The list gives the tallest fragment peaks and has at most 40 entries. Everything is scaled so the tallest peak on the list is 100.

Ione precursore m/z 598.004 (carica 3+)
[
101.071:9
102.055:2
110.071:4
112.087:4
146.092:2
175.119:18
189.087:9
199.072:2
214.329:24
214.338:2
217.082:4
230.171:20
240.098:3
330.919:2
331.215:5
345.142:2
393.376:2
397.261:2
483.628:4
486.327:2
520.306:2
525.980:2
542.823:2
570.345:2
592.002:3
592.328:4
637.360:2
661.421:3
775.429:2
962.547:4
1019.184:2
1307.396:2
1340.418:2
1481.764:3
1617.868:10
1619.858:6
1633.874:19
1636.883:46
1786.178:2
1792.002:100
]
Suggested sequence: SEQQK(+229.16)ATEK(+229.16)ER [moderate]
Observed mass: 1790.990 Da
Fragment assignments: 101.071 Imm-Q, 102.055 Imm-E, 112.087 Imm-R-NH3, 175.119 y1, 189.087 a2, 199.072 b2-H2O, 217.082 b2, 230.171 whole tag, 331.215 y3 2+, 345.142 b3, 525.980 y9 3+, 592.002 precursor-H2O 3+, 592.328 precursor-NH3 3+, 661.421 y3, 962.547 y6, 1792.002 precursor

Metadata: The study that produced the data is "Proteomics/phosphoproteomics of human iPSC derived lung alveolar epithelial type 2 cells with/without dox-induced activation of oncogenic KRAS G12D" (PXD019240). The sample analysed here came from Homo sapiens. Sample details: strain: iPSC line with NKX2-1 GFP and SFTPC tdTomato reporters; material: iPSC-derived alveolar epithelial type 2 cells; genotype: doxycycline-inducible KRAS G12D in AAVS1; extract: whole proteome; tmt mix: doxycycline vs vehicle. The proteins had been digested by trypsin. MS instrument: Q Exactive HF-X. Fragments with a clear isotope pattern were recalculated as singly charged ions.